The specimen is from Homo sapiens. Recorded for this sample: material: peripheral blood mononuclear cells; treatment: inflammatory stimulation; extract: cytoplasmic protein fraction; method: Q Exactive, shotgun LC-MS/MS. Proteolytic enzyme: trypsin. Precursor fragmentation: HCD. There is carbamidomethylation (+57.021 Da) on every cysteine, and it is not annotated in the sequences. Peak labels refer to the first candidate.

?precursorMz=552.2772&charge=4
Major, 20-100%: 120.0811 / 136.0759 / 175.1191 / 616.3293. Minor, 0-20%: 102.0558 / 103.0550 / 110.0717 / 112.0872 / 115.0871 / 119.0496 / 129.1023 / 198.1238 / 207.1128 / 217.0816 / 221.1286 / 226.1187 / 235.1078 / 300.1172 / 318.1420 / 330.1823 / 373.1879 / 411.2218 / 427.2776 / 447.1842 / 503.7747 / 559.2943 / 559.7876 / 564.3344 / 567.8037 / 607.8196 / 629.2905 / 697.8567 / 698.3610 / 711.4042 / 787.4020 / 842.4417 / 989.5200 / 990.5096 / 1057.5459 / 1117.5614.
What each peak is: 175.1191 (y1), 503.7747 (y7²⁺), 567.8037 (y8²⁺), 616.3293 (y9²⁺), 411.2218 (y9³⁺), 697.8567 (y10²⁺), 235.1078 (b2), 427.2776 (y3-NH3), 564.3344 (y4-NH3), 711.4042 (y5-NH3), 842.4417 (y6-NH3), 989.5200 (y7-NH3), 559.2943 (y8-NH3²⁺), 607.8196 (y9-NH3²⁺), 447.1842 (b4-H2O), 207.1128 (a2), 198.1238 (internal-PQ-CO), 217.0816 (internal-SE), 226.1187 (internal-PQ), 373.1879 (internal-PQF), 102.0558 (E immonium), 110.0717 (H immonium), 112.0872 (R-NH3 immonium), 120.0811 (F immonium), 136.0759 (Y immonium), 698.3610 (y10²⁺ M+1)
Rank 1: FSETFSLYPQFMFHLRR (prob. 90%)
Formula: C105H148N26O25S
Mass error: -1.5 ppm
Explained intensity: 85%
Backbone bonds with an ion: 6 of 16
Organism: Homo sapiens